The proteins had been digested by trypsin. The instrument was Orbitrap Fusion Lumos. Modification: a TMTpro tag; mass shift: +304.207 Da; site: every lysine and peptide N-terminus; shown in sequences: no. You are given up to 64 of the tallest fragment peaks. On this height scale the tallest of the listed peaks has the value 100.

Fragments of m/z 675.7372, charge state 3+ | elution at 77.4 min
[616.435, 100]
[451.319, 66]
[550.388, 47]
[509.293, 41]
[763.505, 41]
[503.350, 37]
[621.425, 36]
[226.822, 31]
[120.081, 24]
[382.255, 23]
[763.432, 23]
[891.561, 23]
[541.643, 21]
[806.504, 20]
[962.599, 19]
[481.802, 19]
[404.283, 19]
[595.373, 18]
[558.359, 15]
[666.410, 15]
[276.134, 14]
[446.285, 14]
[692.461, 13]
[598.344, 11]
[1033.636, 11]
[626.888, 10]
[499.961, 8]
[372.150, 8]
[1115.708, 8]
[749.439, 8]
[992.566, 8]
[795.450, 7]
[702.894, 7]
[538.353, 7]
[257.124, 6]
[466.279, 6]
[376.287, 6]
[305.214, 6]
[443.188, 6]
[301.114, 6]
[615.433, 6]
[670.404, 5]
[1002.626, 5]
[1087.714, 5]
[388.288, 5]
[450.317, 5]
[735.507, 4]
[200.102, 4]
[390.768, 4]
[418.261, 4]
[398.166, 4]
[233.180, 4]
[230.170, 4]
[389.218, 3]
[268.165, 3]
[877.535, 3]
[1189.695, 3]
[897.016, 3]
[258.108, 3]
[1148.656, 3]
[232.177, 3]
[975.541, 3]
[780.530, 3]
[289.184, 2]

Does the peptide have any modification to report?
Yes, the peptide is modified: deamidation on N8.

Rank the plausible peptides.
{"VVLFQAAN(+0.98)ANAAVK": 0.99}

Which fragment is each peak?
451.319 is y1, 550.388 is y2, 621.425 is y3, 692.461 is y4, 806.504 is y5, 877.535 is y6, 992.566 is y7, 404.283 is b1, 503.350 is b2, 616.435 is b3, 763.505 is b4, 891.561 is b5, 962.599 is b6, 1033.636 is b7, 1148.656 is b8, 975.541 is y7-NH3, 376.287 is a1, 735.507 is a4, 200.102 is internal QA, 257.124 is internal ANA, 258.108 is internal AAN(+0.98), 276.134 is internal FQ, 301.114 is internal N(+0.98)AN, 372.150 is internal AN(+0.98)AN, 389.218 is internal LFQ, 120.081 is immonium F, 305.214 is tag ion

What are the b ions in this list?
b1, b2, b3, b4, b5, b6, b7 and b8.

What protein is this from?
DUF4288 domain-containing protein (Bd1363, Q6MN97), residues 37 to 50.